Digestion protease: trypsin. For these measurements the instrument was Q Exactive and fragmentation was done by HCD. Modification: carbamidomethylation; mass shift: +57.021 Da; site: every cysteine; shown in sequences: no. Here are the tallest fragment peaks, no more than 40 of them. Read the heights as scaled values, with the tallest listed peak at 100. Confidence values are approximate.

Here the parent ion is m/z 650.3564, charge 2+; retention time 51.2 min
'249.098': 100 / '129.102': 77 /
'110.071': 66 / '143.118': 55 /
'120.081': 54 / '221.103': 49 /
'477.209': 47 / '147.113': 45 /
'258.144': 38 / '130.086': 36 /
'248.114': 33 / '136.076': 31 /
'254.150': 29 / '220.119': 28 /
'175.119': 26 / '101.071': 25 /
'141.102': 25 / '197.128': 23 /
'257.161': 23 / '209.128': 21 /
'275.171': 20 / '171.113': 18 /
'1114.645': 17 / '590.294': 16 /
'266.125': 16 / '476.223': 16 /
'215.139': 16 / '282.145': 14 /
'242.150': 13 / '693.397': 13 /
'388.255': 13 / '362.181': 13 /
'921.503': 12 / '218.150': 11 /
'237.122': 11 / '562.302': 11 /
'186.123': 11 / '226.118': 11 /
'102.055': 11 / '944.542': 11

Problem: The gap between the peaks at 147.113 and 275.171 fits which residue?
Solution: The spacing of 128.058 matches glutamine (Q), whose residue mass is 128.059.

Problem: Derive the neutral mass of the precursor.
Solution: With 1.00728 as the proton mass, (m/z − 1.00728) × 2 = 1298.698 Da.

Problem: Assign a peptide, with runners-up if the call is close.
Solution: QHLDIFSALQK
Match confidence: confident
Close rivals: -

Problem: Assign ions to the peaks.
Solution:
147.11	y1
275.17	y2
388.26	y3
693.40	y6
921.50	y8
266.13	b2
129.10	y1-H2O
130.09	y1-NH3
257.16	y2-H2O
258.14	y2-NH3
248.11	b2-H2O
249.10	b2-NH3
362.18	b3-NH3
476.22	b4-H2O
477.21	b4-NH3
590.29	b5-NH3
101.07	a1
242.15	int LQ
110.07	immonium H
120.08	immonium F

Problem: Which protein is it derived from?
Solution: Uncharacterized HTH-type transcriptional regulator YdfH (ydfH, P0ACM3), residues 183 to 193.

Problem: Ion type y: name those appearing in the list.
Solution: y1, y2, y3, y6 and y8.